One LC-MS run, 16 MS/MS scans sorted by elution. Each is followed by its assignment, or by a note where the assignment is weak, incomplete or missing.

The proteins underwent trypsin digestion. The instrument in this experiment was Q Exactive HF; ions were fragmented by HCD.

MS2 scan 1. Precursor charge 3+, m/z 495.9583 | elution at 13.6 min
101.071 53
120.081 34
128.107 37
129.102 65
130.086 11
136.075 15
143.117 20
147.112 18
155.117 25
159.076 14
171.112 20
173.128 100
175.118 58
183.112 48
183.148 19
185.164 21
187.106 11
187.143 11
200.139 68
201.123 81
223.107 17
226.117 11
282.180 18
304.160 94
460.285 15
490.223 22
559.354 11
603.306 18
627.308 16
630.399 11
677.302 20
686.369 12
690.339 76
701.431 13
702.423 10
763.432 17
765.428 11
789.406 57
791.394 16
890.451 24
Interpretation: ITKEDVVAAVANKK (confidence 90%)
PTMs: none
Theoretical neutral mass: 1484.8562 Da
Error: -2.1 ppm
Explained intensity: 13%
Fragment matches: 129.102 is y1-H2O+ | 130.086 is y1-NH3+ | 147.112 is y1+ | 187.143 is a2+ | 460.285 is y4+ | 559.354 is y5+ | 686.369 is b6+ | 701.431 is y7+

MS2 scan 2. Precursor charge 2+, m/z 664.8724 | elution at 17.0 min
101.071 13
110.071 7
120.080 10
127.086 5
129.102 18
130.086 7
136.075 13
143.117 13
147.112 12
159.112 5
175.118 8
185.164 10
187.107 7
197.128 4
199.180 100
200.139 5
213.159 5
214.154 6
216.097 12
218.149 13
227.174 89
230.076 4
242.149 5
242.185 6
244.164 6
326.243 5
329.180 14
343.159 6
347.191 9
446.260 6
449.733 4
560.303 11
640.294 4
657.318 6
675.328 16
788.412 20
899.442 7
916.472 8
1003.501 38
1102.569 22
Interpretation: LLVSQLDNVEAK (confidence 99%)
PTMs: none
Theoretical neutral mass: 1327.7347 Da
Error: -3.4 ppm
Explained intensity: 86%
Fragment matches: 101.071 is imm(Q) | 129.102 is y1-H2O+ | 130.086 is y1-NH3+ | 147.112 is y1+ | 159.112 is int(VS-CO) | 185.164 is int(LV-CO) | 187.107 is int(VS) | 199.180 is a2+ | 200.139 is y2-H2O+ | 213.159 is int(LV) | 214.154 is int(QL-CO) | 216.097 is int(SQ) | 218.149 is y2+ | 227.174 is b2+ | 230.076 is int(DN) | 242.149 is int(QL) | 326.243 is b3+ | 329.180 is y3-H2O+ | 343.159 is int(LDN) | 347.191 is y3+ | 446.260 is y4+ | 449.733 is y8-H2O++ | 560.303 is y5+ | 657.318 is y6-H2O+ | 675.328 is y6+ | 788.412 is y7+ | 899.442 is y8-NH3+ | 916.472 is y8+ | 1003.501 is y9+ | 1102.569 is y10+

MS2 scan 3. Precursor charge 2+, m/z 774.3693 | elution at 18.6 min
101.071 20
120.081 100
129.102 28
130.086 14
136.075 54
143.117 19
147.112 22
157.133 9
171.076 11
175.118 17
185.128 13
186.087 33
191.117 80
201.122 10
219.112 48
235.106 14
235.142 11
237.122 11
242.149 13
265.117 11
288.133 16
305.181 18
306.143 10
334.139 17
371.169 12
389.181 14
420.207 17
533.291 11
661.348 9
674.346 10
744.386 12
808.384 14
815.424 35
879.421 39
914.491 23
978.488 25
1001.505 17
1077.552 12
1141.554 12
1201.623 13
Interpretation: AFSTYVAM[Oxidation]QLDSAK (confidence 99%)
PTMs: oxidation on M8
Theoretical neutral mass: 1546.7337 Da
Error: -6.3 ppm
Explained intensity: 79%
Fragment matches: 101.071 is imm(Q) | 120.081 is imm(F) | 129.102 is y1-H2O+ | 130.086 is y1-NH3+ | 136.075 is imm(Y) | 147.112 is y1+ | 191.117 is a2+ | 201.122 is y2-NH3+ | 219.112 is b2+ | 235.106 is int(FS) | 237.122 is int(TY-CO) | 242.149 is int(QL) | 265.117 is int(TY) | 288.133 is b3-H2O+ | 305.181 is y3+ | 306.143 is b3+ | 389.181 is b4-H2O+ | 420.207 is y4+ | 533.291 is y5+ | 661.348 is y6+ | 744.386 is y7-CH4SO+ | 808.384 is y7+ | 815.424 is y8-CH4SO+ | 879.421 is y8+ | 914.491 is y9-CH4SO+ | 978.488 is y9+ | 1077.552 is y10-CH4SO+ | 1141.554 is y10+

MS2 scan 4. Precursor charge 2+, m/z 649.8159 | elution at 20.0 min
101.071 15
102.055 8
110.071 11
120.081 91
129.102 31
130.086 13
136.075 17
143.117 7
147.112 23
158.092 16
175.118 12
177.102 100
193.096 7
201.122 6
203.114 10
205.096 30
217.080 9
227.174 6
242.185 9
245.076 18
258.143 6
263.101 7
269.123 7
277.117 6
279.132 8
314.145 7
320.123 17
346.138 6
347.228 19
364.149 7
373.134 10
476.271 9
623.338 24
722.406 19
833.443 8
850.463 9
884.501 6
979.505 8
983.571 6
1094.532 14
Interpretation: GFDEQVFESIK (confidence 99%)
PTMs: none
Theoretical neutral mass: 1297.6190 Da
Error: -1.4 ppm
Explained intensity: 80%
Fragment matches: 101.071 is imm(Q) | 102.055 is imm(E) | 120.081 is imm(F) | 129.102 is y1-H2O+ | 130.086 is y1-NH3+ | 147.112 is y1+ | 177.102 is a2+ | 201.122 is int(SI) | 205.096 is b2+ | 217.080 is int(ES) | 242.185 is y2-H2O+ | 245.076 is int(DE) | 263.101 is int(FD) | 277.117 is int(FE) | 320.123 is b3+ | 346.138 is int(FES-H2O) | 347.228 is y3+ | 364.149 is int(FES) | 373.134 is int(DEQ) | 476.271 is y4+ | 623.338 is y5+ | 722.406 is y6+ | 833.443 is y7-NH3+ | 850.463 is y7+ | 979.505 is y8+ | 1094.532 is y9+

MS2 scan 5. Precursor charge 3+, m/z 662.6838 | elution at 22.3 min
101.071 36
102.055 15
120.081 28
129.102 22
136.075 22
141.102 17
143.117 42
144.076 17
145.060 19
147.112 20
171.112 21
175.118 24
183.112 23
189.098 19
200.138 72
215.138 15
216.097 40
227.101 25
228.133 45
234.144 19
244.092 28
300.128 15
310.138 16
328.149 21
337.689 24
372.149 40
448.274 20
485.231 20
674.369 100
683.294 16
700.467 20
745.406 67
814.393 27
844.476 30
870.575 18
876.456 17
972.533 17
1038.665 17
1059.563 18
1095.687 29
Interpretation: NEQISELLSGAVAPETLSK (confidence 99%)
PTMs: none
Theoretical neutral mass: 1985.0317 Da
Error: -1.1 ppm
Explained intensity: 69%
Fragment matches: 101.071 is imm(Q) | 102.055 is imm(E) | 129.102 is y1-H2O+ | 143.117 is int(AV-CO) | 145.060 is int(SG) | 147.112 is y1+ | 171.112 is int(AV) | 215.138 is int(TL) | 216.097 is a2+ | 227.101 is int(PE) | 228.133 is int(GAV) | 234.144 is y2+ | 244.092 is b2+ | 310.138 is int(PET-H2O) | 328.149 is int(PET) | 337.689 is y6++ | 372.149 is b3+ | 448.274 is y4+ | 485.231 is b4+ | 674.369 is y6+ | 683.294 is b6-H2O+ | 745.406 is y7+ | 814.393 is b7+ | 844.476 is y8+ | 972.533 is y10+ | 1059.563 is y11+

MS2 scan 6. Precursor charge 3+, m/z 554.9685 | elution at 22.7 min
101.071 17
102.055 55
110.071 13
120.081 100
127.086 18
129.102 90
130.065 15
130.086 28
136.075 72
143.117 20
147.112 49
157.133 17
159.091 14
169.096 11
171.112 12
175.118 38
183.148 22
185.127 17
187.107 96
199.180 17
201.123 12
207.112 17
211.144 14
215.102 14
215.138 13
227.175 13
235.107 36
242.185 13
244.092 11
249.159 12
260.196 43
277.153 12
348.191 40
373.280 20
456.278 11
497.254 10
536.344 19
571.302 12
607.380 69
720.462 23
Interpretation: DVKIDENEIAYLLK (confidence 99%)
PTMs: none
Theoretical neutral mass: 1661.8876 Da
Error: -2.4 ppm
Explained intensity: 70%
Fragment matches: 102.055 is imm(E) | 129.102 is y1-H2O+ | 130.086 is y1-NH3+ | 136.075 is imm(Y) | 147.112 is y1+ | 157.133 is int(IA-CO) | 185.127 is int(IA) | 187.107 is a2+ | 199.180 is int(LL-CO) | 207.112 is int(AY-CO) | 215.102 is b2+ | 227.175 is int(LL) | 235.107 is int(AY) | 242.185 is y2-H2O+ | 244.092 is int(EN) | 260.196 is y2+ | 277.153 is b5-H2O++ | 348.191 is int(IAY) | 373.280 is y3+ | 456.278 is b4+ | 536.344 is y4+ | 571.302 is b5+ | 607.380 is y5+ | 720.462 is y6+

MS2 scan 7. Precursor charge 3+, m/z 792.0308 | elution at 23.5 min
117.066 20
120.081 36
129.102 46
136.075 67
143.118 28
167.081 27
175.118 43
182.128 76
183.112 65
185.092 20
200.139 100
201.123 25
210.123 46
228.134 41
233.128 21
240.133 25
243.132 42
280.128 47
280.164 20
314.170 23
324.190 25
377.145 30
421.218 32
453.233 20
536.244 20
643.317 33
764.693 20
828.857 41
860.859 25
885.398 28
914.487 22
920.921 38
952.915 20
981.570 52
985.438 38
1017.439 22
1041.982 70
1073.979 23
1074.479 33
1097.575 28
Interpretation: QVLEAIAEEYRELDDDYM[Oxidation]R (confidence 90%)
PTMs: oxidation on M18
Theoretical neutral mass: 2373.0795 Da
Error: -3.7 ppm
Explained intensity: 53%
Fragment matches: 136.075 is imm(Y) | 175.118 is y1+ | 200.139 is a2+ | 210.123 is b2-H2O+ | 228.134 is b2+ | 314.170 is int(LEA) | 324.190 is b3-NH3+ | 421.218 is y3-CH4SO+ | 453.233 is b4-NH3+ | 536.244 is y4-CH4SO+ | 643.317 is b11-NH3++ | 828.857 is y13-CH4SO++ | 860.859 is y13++ | 920.921 is y15-CH4SO++ | 952.915 is y15++ | 985.438 is y16-CH4SO++ | 1017.439 is y16++ | 1041.982 is y17-CH4SO++ | 1073.979 is y17++ | 1074.479 is y17++ iso1

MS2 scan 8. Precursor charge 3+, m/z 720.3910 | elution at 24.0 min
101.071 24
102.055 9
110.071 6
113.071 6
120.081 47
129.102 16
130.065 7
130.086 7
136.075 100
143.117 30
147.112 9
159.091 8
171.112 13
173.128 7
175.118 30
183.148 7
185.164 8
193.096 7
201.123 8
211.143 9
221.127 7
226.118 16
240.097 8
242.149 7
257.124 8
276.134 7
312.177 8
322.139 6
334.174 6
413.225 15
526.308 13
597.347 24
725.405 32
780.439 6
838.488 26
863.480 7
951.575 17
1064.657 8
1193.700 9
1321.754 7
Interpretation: LGYTFQQQELLLQALTHR (confidence 99%)
PTMs: none
Theoretical neutral mass: 2158.1535 Da
Error: -1.1 ppm
Explained intensity: 77%
Fragment matches: 101.071 is imm(Q) | 102.055 is imm(E) | 110.071 is imm(H) | 120.081 is imm(F) | 136.075 is imm(Y) | 143.117 is a2+ | 171.112 is b2+ | 175.118 is y1+ | 242.149 is int(LQ) | 257.124 is int(QQ) | 276.134 is int(FQ) | 312.177 is y2+ | 322.139 is int(GYT) | 334.174 is b3+ | 413.225 is y3+ | 526.308 is y4+ | 597.347 is y5+ | 725.405 is y6+ | 780.439 is y13-H2O++ | 838.488 is y7+ | 951.575 is y8+ | 1064.657 is y9+ | 1193.700 is y10+ | 1321.754 is y11+

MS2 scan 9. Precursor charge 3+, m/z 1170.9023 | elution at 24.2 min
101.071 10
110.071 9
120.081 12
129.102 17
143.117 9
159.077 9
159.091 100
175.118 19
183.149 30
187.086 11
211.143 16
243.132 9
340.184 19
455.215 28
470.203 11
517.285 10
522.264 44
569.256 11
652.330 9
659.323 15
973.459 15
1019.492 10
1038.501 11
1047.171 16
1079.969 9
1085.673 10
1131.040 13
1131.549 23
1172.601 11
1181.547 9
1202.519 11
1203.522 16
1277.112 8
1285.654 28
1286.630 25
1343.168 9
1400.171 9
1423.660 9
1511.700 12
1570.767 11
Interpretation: GEWPLEDNPLVNAPHVQAELVNDWQHPYSR (confidence 90%)
PTMs: none
Theoretical neutral mass: 3509.6753 Da
Error: +2.8 ppm
Explained intensity: 65%
Fragment matches: 101.071 is imm(Q) | 110.071 is imm(H) | 159.077 is a2+ | 159.091 is imm(W) | 175.118 is y1+ | 183.149 is int(PL-CO) | 211.143 is int(PL) | 243.132 is int(LE) | 340.184 is int(PLE) | 455.215 is int(PLED) | 470.203 is b4+ | 522.264 is y4+ | 569.256 is int(PLEDN) | 659.323 is y5+ | 973.459 is y7+ | 1038.501 is y17++ | 1131.040 is y19++ | 1131.549 is y19++ iso1 | 1202.519 is y9+ | 1203.522 is y9+ iso1 | 1400.171 is y24++

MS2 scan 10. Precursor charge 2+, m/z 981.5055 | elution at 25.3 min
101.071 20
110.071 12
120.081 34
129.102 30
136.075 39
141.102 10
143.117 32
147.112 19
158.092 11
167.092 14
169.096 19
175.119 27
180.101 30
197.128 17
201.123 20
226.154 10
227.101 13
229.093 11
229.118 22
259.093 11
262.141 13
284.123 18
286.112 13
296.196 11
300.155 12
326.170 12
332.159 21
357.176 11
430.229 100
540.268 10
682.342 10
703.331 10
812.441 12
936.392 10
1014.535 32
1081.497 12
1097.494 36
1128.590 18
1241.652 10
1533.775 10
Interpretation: YSVEELIQDLDKVPADK (confidence 90%)
PTMs: none
Theoretical neutral mass: 1960.9993 Da
Error: -1.5 ppm
Explained intensity: 39%
Fragment matches: 101.071 is imm(Q) | 129.102 is y1-H2O+ | 136.075 is imm(Y) | 147.112 is y1+ | 262.141 is y2+ | 284.123 is int(PAD) | 332.159 is b3-H2O+ | 357.176 is int(IQD) | 430.229 is y4+ | 703.331 is b6-H2O+ | 1128.590 is y10+ | 1241.652 is y11+

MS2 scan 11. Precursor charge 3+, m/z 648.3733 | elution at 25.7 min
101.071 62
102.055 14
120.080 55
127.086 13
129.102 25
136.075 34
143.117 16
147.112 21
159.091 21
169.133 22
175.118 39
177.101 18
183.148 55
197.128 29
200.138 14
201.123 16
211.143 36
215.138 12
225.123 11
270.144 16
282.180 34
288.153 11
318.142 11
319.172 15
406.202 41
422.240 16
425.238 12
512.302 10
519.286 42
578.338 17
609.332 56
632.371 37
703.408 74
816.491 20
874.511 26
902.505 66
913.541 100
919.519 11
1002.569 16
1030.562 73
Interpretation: [Gln->pyro-Glu]-QLDIRPPVQPLALLSGSR (confidence 99%)
PTMs: cyclisation to pyroglutamate on the N-terminus
Theoretical neutral mass: 1942.1000 Da
Error: -1.0 ppm
Explained intensity: 72%
Fragment matches: 101.071 is imm(Q) | 175.118 is y1+ | 183.148 is int(PL-CO) | 197.128 is a2+ | 201.123 is int(LS) | 211.143 is int(PL) | 225.123 is b2+ | 282.180 is int(PLA) | 319.172 is y3+ | 406.202 is y4+ | 422.240 is int(PPVQ) | 512.302 is y10-H2O++ | 519.286 is y5+ | 609.332 is b5+ | 632.371 is y6+ | 703.408 is y7+ | 816.491 is y8+ | 874.511 is a8+ | 902.505 is b8+ | 913.541 is y9+ | 1002.569 is a9+ | 1030.562 is b9+

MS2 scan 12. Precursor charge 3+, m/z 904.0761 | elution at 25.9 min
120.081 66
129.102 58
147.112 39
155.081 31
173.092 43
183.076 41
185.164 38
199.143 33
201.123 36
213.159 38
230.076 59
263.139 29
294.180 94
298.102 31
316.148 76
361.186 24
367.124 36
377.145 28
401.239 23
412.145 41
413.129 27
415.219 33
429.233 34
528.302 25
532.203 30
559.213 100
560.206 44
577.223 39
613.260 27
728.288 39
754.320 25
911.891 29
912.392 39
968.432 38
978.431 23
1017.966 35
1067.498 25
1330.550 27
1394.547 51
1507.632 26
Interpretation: EADNFVVLSDILGDEDHLGDM[Oxidation]DFK (confidence 90%)
PTMs: oxidation on M21
Theoretical neutral mass: 2709.2116 Da
Error: -1.9 ppm
Explained intensity: 85%
Fragment matches: 120.081 is imm(F) | 129.102 is y1-H2O+ | 147.112 is y1+ | 173.092 is a2+ | 183.076 is b2-H2O+ | 185.164 is int(VL-CO) | 199.143 is int(VV) | 201.123 is int(LS) | 213.159 is int(VL) | 230.076 is int(DN) | 294.180 is y2+ | 298.102 is b3-H2O+ | 316.148 is int(LSD) | 361.186 is int(NFV) | 377.145 is int(DNF) | 412.145 is b4-H2O+ | 413.129 is b4-NH3+ | 415.219 is int(VLSD) | 429.233 is int(LSDI) | 559.213 is b5-H2O+ | 577.223 is b5+ | 728.288 is y6+ | 754.320 is y13++ | 911.891 is y16++ | 912.392 is y16++ iso1 | 968.432 is y17++ | 978.431 is y8+ | 1017.966 is y18++ | 1067.498 is y19++ | 1330.550 is y12-CH4SO+ | 1394.547 is y12+ | 1507.632 is y13+

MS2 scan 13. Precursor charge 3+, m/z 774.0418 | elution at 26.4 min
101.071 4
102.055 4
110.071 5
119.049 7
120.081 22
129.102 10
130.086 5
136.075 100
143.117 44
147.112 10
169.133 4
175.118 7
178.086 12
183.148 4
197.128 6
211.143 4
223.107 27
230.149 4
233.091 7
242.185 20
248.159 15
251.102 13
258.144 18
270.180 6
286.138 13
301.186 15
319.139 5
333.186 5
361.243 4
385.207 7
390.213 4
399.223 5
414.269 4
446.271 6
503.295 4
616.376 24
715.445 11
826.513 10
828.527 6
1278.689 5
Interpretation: YSSDYFDQLHQYAVELITK (confidence 60%)
Fragment matches: 101.071 is imm(Q) | 102.055 is imm(E) | 110.071 is imm(H) | 120.081 is imm(F) | 129.102 is y1-H2O+ | 130.086 is y1-NH3+ | 136.075 is imm(Y) | 147.112 is y1+ | 223.107 is a2+ | 230.149 is y2-H2O+ | 233.091 is b2-H2O+ | 248.159 is y2+ | 251.102 is b2+ | 361.243 is y3+

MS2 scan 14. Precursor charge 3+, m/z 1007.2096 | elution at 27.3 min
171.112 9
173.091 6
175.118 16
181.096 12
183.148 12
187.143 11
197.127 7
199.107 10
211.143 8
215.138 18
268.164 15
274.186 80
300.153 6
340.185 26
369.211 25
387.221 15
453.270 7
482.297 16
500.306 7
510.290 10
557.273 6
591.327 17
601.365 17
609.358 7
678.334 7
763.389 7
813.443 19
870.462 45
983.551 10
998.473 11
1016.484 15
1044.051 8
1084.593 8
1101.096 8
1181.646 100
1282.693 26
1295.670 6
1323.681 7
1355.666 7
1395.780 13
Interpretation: ATLTINDSEAPIELGVLTPTLGPDVLDVR (confidence 99%)
PTMs: none
Theoretical neutral mass: 3018.6125 Da
Error: -1.8 ppm
Explained intensity: 92%
Fragment matches: 171.112 is int(LG) | 173.091 is b2+ | 175.118 is y1+ | 181.096 is int(TP-H2O) | 183.148 is int(PI-CO) | 187.143 is int(TL-CO) | 197.127 is int(TL-H2O) | 199.107 is int(TP) | 211.143 is int(PI) | 215.138 is int(TL) | 268.164 is b3-H2O+ | 274.186 is y2+ | 300.153 is int(ELG) | 340.185 is int(PIE) | 369.211 is b4-H2O+ | 387.221 is b4+ | 453.270 is int(PIEL) | 482.297 is b5-H2O+ | 500.306 is b5+ | 510.290 is int(PIELG) | 591.327 is y11++ | 601.365 is y5+ | 609.358 is int(PIELGV) | 813.443 is y7+ | 870.462 is y8+ | 983.551 is y9+ | 998.473 is b10-H2O+ | 1016.484 is b10+ | 1084.593 is y10+ | 1181.646 is y11+ | 1282.693 is y12+ | 1355.666 is b13+ | 1395.780 is y13+

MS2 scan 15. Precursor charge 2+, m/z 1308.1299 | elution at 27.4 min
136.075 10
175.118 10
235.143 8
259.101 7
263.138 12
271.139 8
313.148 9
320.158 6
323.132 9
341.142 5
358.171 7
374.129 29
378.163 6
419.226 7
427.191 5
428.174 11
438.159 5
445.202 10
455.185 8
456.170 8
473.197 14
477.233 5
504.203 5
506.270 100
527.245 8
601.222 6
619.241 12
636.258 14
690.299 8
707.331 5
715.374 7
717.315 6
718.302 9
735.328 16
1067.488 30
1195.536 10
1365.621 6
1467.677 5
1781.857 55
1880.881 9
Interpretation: DSNGVYVVPAFTGLGAPYWDPYAR (confidence 90%)
PTMs: none
Theoretical neutral mass: 2614.2492 Da
Error: -1.5 ppm
Explained intensity: 74%
Fragment matches: 136.075 is imm(Y) | 175.118 is y1+ | 235.143 is int(VY-CO) | 259.101 is int(SNG) | 263.138 is int(VY) | 271.139 is int(NGV) | 320.158 is int(GVY) | 358.171 is int(SNGV) | 374.129 is b4+ | 419.226 is int(GVYV) | 445.202 is a5+ | 455.185 is b5-H2O+ | 456.170 is b5-NH3+ | 473.197 is b5+ | 506.270 is y4+ | 636.258 is b6+ | 707.331 is a7+ | 717.315 is b7-H2O+ | 718.302 is b7-NH3+ | 735.328 is b7+ | 1067.488 is y8+ | 1781.857 is y16+

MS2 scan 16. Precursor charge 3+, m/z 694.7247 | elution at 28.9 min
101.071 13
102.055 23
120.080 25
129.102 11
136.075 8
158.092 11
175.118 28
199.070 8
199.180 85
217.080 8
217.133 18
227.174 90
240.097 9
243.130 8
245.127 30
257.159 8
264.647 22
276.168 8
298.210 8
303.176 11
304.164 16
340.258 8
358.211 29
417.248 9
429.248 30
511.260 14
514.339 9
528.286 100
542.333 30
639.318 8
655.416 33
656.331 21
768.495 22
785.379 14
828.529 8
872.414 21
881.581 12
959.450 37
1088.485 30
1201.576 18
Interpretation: LLLPFLALLESSEQPQQR (confidence 98%)
PTMs: none
Theoretical neutral mass: 2081.1521 Da
Error: +0.1 ppm
Explained intensity: 88%
Fragment matches: 101.071 is imm(Q) | 102.055 is imm(E) | 120.080 is imm(F) | 158.092 is y1-NH3+ | 175.118 is y1+ | 199.070 is int(ES-H2O) | 199.180 is a2+ | 217.080 is int(ES) | 217.133 is int(PF-CO) | 227.174 is b2+ | 243.130 is int(LE) | 245.127 is int(PF) | 264.647 is y4++ | 298.210 is int(LAL) | 303.176 is y2+ | 340.258 is b3+ | 358.211 is int(LPF) | 429.248 is int(PFLA) | 511.260 is y4-NH3+ | 528.286 is y4+ | 542.333 is int(PFLAL) | 639.318 is y5-NH3+ | 655.416 is int(PFLALL) | 768.495 is b7+ | 785.379 is y6+ | 872.414 is y7+ | 881.581 is b8+ | 959.450 is y8+ | 1088.485 is y9+ | 1201.576 is y10+